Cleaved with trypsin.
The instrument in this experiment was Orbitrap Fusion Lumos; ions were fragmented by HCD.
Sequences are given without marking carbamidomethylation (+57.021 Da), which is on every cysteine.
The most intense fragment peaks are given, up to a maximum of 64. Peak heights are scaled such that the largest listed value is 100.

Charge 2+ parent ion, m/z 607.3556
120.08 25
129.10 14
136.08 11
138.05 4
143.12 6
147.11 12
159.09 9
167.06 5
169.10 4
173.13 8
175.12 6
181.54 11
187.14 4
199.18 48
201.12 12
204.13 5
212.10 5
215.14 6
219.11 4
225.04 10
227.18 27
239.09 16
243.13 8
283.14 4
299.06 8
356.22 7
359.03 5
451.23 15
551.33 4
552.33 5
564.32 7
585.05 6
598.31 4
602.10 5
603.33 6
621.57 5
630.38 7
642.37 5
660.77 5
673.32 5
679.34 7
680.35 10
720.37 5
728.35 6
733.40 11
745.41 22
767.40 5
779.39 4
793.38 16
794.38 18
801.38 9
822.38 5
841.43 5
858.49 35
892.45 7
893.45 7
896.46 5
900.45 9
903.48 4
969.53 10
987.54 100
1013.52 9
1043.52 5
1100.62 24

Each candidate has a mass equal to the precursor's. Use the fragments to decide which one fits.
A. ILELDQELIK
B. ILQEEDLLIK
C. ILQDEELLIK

A
Matched b and y ions by option: 9 for A, 6 for B and 6 for C.

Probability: 99%
Peaks accounted for: y1-H2O (129.10), y1 (147.11), a2 (199.18), int. LE-CO (215.14), b2 (227.18), int. LE (243.13), b3 (356.22), y5 (630.38), y6 (745.41), b7 (841.43), y7 (858.49), y8-H2O (969.53), y8 (987.54), y9 (1100.62)